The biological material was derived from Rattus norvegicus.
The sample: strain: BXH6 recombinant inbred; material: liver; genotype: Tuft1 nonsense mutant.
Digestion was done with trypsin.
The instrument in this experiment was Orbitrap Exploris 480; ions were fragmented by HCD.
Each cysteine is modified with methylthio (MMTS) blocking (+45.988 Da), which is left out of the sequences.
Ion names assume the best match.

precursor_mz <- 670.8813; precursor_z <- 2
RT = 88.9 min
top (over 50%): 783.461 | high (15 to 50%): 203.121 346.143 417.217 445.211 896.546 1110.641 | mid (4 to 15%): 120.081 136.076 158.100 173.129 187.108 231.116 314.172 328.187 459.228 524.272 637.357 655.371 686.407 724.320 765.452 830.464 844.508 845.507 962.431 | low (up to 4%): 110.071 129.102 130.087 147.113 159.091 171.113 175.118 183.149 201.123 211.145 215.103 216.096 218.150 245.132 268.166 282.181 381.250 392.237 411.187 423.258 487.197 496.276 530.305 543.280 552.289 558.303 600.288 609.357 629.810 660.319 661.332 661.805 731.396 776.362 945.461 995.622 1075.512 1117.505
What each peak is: 147.11 y1 | 686.41 y6 | 783.46 y7 | 392.24 y7++ | 896.55 y8 | 995.62 y9 | 1110.64 y10 | 231.12 b2 | 346.14 b3 | 445.21 b4 | 129.10 y1-H2O | 130.09 y1-NH3 | 765.45 y7-H2O | 203.12 a2 | 417.22 a4 | 183.15 int IP-CO | 187.11 int VD-CO | 211.15 int IP | 215.10 int VD | 314.17 int VDV | 328.19 int DVI | 411.19 int PPSE | 524.27 int PPSEI | 637.36 int PPSEIL
Call: MVDVIPPSEILK (99%)
Modified residues: none
Chemical formula: C61H105N13O18S
Calculated mass: 1339.7421 Da
Bond coverage: 6 of 11
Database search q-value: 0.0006
Species: Rattus norvegicus
Observed mass: 1339.748 Da
Order taken from the database: M1-V2, P7-L11